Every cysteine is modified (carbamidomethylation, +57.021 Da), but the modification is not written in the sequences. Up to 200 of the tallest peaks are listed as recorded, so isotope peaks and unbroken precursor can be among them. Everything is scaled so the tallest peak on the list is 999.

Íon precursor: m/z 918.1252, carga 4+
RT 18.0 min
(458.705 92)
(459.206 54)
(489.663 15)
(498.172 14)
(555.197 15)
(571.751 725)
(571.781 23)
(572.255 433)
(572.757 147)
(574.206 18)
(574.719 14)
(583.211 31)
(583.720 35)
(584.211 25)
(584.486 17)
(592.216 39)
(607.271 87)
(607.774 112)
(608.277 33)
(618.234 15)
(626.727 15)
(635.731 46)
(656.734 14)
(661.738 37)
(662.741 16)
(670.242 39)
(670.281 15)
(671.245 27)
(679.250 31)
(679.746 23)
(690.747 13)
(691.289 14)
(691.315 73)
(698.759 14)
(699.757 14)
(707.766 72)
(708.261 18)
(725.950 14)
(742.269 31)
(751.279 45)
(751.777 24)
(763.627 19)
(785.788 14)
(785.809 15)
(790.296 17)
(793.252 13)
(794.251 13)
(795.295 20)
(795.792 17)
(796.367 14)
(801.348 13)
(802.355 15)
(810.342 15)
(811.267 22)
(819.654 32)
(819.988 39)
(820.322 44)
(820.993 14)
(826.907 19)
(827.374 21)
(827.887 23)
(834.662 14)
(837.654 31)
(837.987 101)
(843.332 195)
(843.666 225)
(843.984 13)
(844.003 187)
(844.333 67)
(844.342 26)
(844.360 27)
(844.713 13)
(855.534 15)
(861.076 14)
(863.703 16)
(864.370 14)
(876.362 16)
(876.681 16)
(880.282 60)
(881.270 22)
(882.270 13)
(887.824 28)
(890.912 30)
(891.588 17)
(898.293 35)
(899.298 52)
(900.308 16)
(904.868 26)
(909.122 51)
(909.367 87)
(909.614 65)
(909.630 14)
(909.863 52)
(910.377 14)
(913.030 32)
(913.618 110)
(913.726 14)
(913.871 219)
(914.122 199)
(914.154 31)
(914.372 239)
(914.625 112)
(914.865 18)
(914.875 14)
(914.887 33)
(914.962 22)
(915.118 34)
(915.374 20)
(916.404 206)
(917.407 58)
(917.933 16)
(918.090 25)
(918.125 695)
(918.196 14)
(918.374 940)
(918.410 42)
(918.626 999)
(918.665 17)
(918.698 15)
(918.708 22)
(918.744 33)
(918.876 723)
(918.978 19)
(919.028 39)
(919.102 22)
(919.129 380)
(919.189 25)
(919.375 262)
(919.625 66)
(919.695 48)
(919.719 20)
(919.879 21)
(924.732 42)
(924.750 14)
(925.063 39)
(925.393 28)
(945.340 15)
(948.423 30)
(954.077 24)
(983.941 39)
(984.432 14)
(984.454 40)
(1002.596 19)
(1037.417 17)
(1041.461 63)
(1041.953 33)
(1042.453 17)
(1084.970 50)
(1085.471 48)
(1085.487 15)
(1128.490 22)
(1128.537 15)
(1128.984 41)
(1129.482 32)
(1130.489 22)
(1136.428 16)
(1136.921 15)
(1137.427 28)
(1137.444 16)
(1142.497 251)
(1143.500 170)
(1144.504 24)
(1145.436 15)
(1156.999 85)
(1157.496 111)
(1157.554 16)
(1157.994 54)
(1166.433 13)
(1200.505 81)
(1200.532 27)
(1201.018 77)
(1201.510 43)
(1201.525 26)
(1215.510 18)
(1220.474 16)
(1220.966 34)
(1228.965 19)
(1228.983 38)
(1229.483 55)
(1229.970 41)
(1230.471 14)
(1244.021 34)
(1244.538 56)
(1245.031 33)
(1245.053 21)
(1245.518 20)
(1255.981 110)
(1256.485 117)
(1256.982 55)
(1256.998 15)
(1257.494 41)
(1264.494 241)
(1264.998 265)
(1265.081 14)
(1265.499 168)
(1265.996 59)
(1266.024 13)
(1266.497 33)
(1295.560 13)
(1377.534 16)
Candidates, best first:
  QRS[Phospho]DDESPSTSSGSSDADQRDPAAPEPEEQEER | 0.80
  QRSDDES[Phospho]PSTSSGSSDADQRDPAAPEPEEQEER | 0.20
The site of the modification is ambiguous.
Fragment annotation, assuming the first:
| m/z | ion |
|---|---|
| 918.626 | precursor 4+ 2nd isotope |
| 918.374 | precursor 4+ isotope |
| 571.751 | y9 2+ |
| 918.125 | precursor 4+ |
| 572.255 | y9 2+ isotope |
| 1264.998 | b24 2+ isotope |
| 1142.497 | y9 |
| 1264.494 | b24 2+ |
| 914.372 | precursor-NH3 4+ 2nd isotope |
| 843.666 | b24 3+ isotope |
| 913.871 | precursor-NH3 4+ |
| 916.404 | y7 |
| 914.122 | precursor-NH3 4+ isotope |
| 843.332 | b24 3+ |
| 844.003 | b24 3+ 2nd isotope |
| 1143.500 | y9 isotope |
| 1265.499 | b24 2+ 2nd isotope |
| 572.757 | y9 2+ 2nd isotope |
| 1256.485 | b24-NH3 2+ isotope |
| 914.625 | precursor-NH3 4+ 3rd isotope |
| 607.774 | y10 2+ isotope |
| 1157.496 | y21 2+ isotope |
| 1255.981 | b24-NH3 2+ |
| 913.618 | precursor-H2O 4+ |
| 458.705 | y7 2+ |
| 607.271 | y10 2+ |
| 1156.999 | y21 2+ |
| 1200.505 | y22 2+ |
| 691.315 | y12 2+ |
| 707.766 | b13 2+ |
| 844.333 | b24 3+ 3rd isotope |
| 1041.461 | y18 2+ |
| 880.282 | b7-H2O |
| 1265.996 | b24 2+ 3rd isotope |
| 917.407 | y7 isotope |
| 1229.483 | b23 2+ isotope |
| 1256.982 | b24-NH3 2+ 2nd isotope |
| 459.206 | y7 2+ isotope |
| 1157.994 | y21 2+ 2nd isotope |
| 1084.970 | y19 2+ |
| 1085.471 | y19 2+ isotope |
| 635.731 | b11 2+ |
| 751.279 | b14 2+ |
| 820.322 | b23 3+ 2nd isotope |
| 924.732 | y26 3+ |
| 1257.494 | b24-NH3 2+ 3rd isotope |
| 1128.984 | y20 2+ isotope |
| 925.063 | y26 3+ isotope |
| 819.988 | b23 3+ isotope |
| 592.216 | b10 2+ |
| 983.941 | y17 2+ |
| 670.242 | b12-H2O 2+ |
| 1228.983 | b23 2+ |
| 898.293 | b7 |
| 1220.966 | b23-NH3 2+ isotope |
| 1244.021 | y23 2+ |
| 608.277 | y10 2+ 2nd isotope |
| 1129.482 | y20 2+ 2nd isotope |
| 819.654 | b23 3+ |
| 583.211 | b10-H2O 2+ |
| 679.250 | b12 2+ |
| 742.269 | b14-H2O 2+ |
| 890.912 | y15 2+ |
| 948.423 | y16 2+ |
| 925.393 | y26 3+ 2nd isotope |
| 1137.427 | b21-NH3 2+ 2nd isotope |
| 887.824 | b17 2+ |
| 844.342 | b24 3+ 3rd isotope |
| 751.777 | b14 2+ isotope |
| 1144.504 | y9 2nd isotope |
| 679.746 | b12 2+ isotope |
| 881.270 | b7-NH3 |
| 1128.490 | y20 2+ |
| 811.267 | b6 |
| 763.627 | b21 3+ |
| 1215.510 | b24-H3PO4 2+ |
| 1136.428 | b21-NH3 2+ |
| 1377.534 | b26 2+ |
| 1220.474 | b23-NH3 2+ |
| 626.727 | b11-H2O 2+ |
| 945.340 | b18 2+ |
| 489.663 | b8-NH3 2+ |
| 1136.921 | b21-NH3 2+ isotope |
| 498.172 | b8 2+ |
| 785.788 | b15-H2O 2+ |
| 698.759 | b13-H2O 2+ |
| 794.251 | b6-H2O isotope |
| 793.252 | b6-H2O |
| 882.270 | b7-NH3 isotope |

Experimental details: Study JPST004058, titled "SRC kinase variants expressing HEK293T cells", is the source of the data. In terms of species, the sample is from Homo sapiens. Conditions of this sample: strain: HEK293T; material: cell lysate; extract: TiO2 phosphopeptide enrichment. The digesting enzyme was trypsin.